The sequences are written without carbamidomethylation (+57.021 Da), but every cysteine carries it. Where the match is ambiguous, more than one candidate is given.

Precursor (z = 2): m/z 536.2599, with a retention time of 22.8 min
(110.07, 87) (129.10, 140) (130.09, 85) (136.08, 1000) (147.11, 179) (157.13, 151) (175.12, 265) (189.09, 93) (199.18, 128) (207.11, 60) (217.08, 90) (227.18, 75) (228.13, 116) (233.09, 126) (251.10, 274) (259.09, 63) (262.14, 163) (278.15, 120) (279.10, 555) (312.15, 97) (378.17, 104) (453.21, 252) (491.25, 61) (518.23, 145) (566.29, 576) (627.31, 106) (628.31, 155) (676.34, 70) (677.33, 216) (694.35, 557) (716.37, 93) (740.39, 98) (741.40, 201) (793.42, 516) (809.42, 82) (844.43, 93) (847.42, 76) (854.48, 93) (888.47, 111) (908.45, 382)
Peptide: YDVQLYDR
How sure: 99%
Elemental formula: C48H70N12O16 | Precursor mass error: +1.8 ppm | Cleavages seen: 6 of 7
Peak identities: imm. Y (136.08), y(1) (175.12), int(VQ) (228.13), a(2) (251.10), b(2) (279.10), b(3) (378.17), y(3) (453.21), y(4) (566.29), y(5)-H2O (676.34), y(5)-NH3 (677.33), y(5) (694.35), y(6) (793.42), y(7) (908.45)

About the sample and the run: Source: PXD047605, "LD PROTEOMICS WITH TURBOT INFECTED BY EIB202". Species of origin: Scophthalmus maximus. Conditions of this sample: material: liver lipid droplets; time: 48 hours post-injection; treatment: PBS injection (control). Enzyme used for proteolysis: trypsin. Acquisition details: instrument Q Exactive HF, fragmentation HCD.